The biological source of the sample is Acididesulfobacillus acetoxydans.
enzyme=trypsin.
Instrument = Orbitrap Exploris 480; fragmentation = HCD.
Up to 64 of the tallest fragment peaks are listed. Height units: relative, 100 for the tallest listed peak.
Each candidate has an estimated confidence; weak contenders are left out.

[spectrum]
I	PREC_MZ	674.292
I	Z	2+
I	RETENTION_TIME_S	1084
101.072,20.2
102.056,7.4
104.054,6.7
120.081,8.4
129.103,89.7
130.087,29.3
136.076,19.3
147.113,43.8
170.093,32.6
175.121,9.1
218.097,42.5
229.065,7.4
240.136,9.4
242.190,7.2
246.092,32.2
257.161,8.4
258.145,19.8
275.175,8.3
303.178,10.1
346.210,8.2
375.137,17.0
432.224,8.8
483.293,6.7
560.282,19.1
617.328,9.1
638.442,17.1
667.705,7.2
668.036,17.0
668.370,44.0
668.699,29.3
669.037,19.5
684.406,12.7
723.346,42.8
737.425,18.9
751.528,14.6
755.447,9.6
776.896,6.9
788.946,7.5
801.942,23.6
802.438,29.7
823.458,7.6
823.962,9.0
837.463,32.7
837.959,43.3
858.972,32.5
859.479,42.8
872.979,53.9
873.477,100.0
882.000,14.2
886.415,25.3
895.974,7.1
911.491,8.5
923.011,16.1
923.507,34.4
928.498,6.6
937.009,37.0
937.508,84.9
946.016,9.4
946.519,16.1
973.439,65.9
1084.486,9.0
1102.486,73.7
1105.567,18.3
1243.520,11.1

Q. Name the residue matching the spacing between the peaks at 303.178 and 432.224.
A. The gap is 129.046, which matches glutamate (E), residue mass 129.043.

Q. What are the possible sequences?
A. NMESYYQEAGR, firm

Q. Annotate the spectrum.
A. 175.121 -> y_1, 303.178 -> y_3, 432.224 -> y_4, 560.282 -> y_5, 723.346 -> y_6, 886.415 -> y_7, 973.439 -> y_8, 1102.486 -> y_9, 246.092 -> b_2, 375.137 -> b_3, 1084.486 -> y_9-H2O, 229.065 -> b_2-NH3, 218.097 -> a_2, 101.072 -> immonium Q, 102.056 -> immonium E, 104.054 -> immonium M, 136.076 -> immonium Y